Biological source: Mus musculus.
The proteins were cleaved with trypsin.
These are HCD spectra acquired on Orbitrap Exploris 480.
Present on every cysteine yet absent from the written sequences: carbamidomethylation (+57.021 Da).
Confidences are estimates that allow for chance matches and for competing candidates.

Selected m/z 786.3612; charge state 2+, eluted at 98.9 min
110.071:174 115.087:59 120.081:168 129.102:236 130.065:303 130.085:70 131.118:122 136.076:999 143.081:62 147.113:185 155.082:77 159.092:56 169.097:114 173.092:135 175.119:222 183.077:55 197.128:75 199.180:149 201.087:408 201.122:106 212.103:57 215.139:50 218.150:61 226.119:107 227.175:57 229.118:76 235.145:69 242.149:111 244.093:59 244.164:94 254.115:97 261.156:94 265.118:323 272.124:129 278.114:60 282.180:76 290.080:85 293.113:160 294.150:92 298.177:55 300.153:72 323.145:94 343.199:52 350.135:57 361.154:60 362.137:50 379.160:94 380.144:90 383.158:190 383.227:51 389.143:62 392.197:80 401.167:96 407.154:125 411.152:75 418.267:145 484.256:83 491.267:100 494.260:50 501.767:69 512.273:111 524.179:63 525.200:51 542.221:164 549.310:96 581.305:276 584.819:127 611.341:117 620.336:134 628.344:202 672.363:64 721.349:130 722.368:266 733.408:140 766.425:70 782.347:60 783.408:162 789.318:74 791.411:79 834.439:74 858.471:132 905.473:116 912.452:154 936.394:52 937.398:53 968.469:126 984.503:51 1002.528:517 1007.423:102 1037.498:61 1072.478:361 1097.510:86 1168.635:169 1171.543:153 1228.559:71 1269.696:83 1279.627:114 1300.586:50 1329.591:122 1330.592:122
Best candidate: EAAEVCEYAMSLAK
Confidence in the match: 99%
Elemental formula: C66H106N16O24S2; Precursor error: +4.5 ppm; Explained intensity: 34%; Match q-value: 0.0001; Protein match: HEAT repeat-containing protein 5B (Heatr5b, Q8C547); Residues: 1097-1110; Precursor neutral mass: 1570.708 Da; Order not shown by the fragments: E1-A2, S11-L12
Interpreted peaks: y1 = 147.113; y2 = 218.150; y4 = 418.267; y5 = 549.310; y6 = 620.336; y7 = 783.408; y8 = 912.452; y9 = 1072.478; y10 = 1171.543; y11 = 1300.586; b2 = 201.087; b3 = 272.124; b4 = 401.167; b7 = 789.318; y1-18 = 129.102; y1-17 = 130.085; y2-17 = 201.122; b2-18 = 183.077; b3-18 = 254.115; b4-18 = 383.158; a2 = 173.092; internal-AEV = 300.153; internal-CEYA = 524.179; immonium Y = 136.076
Looks chimeric with: YEGGYPALTEVMNK [z=2] - y2 = 261.156; b2 = 293.113; b3 = 350.135; y3 = 392.197; b4 = 407.154; y4 = 491.267; y7 = 834.439; y8 = 905.473; y9 = 1002.528